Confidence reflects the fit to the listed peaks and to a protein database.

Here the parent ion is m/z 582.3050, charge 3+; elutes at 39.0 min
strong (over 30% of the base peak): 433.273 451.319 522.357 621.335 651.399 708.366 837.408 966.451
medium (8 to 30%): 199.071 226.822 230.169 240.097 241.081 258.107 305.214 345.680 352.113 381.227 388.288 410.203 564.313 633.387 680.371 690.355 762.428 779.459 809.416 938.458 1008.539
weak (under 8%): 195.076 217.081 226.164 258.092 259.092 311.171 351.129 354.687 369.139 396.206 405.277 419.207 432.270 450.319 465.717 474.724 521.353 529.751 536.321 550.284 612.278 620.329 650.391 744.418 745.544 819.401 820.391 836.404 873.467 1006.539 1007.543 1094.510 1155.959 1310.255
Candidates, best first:
#1 [TMTpro]-QMGSEEQEAK[TMTpro] [0.99]
Elemental formula: C60[13C]14H123N15[15N]4O26S; Error: -1.5 ppm; Share of listed intensity explained: 79%; Bond coverage: 9 of 9; Order taken from the database: none
Explained peaks: y1 451.319 | y1 2+ 226.164 | y2 522.357 | y3 651.399 | y4 779.459 | b1 433.273 | b2 564.313 | b3 621.335 | b4 708.366 | b5 837.408 | b6 966.451 | b7 1094.510 | y3-H2O 633.387 | y4-NH3 762.428 | y4-H2O 2+ 381.227 | b4-H2O 690.355 | b5-H2O 819.401 | a1 405.277 | a2 536.321 | a4 680.371 | a5 809.416 | a6 938.458 | int SE-H2O 199.071 | int SE 217.081 | int EQ-H2O 240.097 | int EE-H2O 241.081 | int EQ 258.107 | int EE 259.092 | tag ion 305.214

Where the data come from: Protease: trypsin. These spectra were measured on Orbitrap Fusion Lumos.